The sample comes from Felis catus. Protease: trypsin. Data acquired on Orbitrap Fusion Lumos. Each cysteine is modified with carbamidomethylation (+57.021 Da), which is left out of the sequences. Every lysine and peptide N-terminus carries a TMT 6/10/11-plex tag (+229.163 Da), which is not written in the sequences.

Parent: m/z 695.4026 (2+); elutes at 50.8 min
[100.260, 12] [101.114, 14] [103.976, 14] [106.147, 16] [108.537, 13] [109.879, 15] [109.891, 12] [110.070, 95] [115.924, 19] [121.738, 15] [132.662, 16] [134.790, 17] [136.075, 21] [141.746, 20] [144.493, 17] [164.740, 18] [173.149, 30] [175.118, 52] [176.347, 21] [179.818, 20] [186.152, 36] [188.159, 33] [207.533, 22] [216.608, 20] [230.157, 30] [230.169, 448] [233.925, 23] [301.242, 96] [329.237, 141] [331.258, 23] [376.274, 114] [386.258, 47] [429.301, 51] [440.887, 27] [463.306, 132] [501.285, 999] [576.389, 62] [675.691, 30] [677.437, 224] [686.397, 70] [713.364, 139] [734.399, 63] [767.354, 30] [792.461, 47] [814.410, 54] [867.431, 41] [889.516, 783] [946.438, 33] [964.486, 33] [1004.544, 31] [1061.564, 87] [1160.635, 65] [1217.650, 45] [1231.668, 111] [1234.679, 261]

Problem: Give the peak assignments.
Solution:
501.285,b3
889.516,y6
230.169,cleaved tag
677.437,y4
329.237,b1
713.364,b5
463.306,y2
376.274,y1
301.242,a1
1061.564,y8
686.397,parent-H2O²⁺
576.389,y3
814.410,b6
386.258,b2
792.461,y5
1004.544,y7

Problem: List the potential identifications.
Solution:
#1 VGDPDTLSK [99%]

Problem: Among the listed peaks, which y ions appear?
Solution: y1, y2, y3, y4, y5, y6, y7 and y8.